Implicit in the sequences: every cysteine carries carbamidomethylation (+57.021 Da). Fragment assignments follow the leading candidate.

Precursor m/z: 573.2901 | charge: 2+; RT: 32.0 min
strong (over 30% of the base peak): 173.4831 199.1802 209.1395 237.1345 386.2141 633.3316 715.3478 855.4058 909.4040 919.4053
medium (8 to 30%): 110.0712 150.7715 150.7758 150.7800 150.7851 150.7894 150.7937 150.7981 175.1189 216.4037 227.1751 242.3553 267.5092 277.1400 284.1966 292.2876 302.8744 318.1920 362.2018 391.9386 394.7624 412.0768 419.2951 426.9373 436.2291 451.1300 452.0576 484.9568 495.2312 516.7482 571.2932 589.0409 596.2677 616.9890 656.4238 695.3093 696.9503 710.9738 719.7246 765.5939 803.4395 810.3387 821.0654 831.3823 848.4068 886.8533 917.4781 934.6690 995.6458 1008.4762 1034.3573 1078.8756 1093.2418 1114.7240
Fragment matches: 175.1189 = y1, 199.1802 = a2, 227.1751 = b2, 284.1966 = b3, 386.2141 = y3, 516.7482 = y10 2+, 571.2932 = y5, 715.3478 = y7, 855.4058 = y9-CH4SO, 919.4053 = y9
Sequence: LLGM(ox)GSGQPNR
Est. probability: 0.99
PTMs: oxidation on M4 | Calculated monoisotopic mass: 1144.5659 Da | Mass error: -0.2 ppm | Intensity explained: 22% | Bond coverage: 7 of 10 | Source protein: MGS-like domain-containing protein (CHLRE_12g537581v5, A0A2K3D597) | Location: 435-445 | Neutral mass: 1144.566 Da
Likely co-fragmented peptide: HVVDSGDFNR (2+), giving 237.1345 = b2, 436.2291 = y3, 695.3093 = y6, 810.3387 = y7, 909.4040 = y8, 1008.4762 = y9

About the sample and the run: Sample organism: Chlamydomonas reinhardtii. The sample: material: soluble secretome of mating gametes; extract: SDS-PAGE gel slice, tryptic digest. Enzymatic digestion was performed using trypsin. Spectra were recorded on Orbitrap Fusion using HCD fragmentation.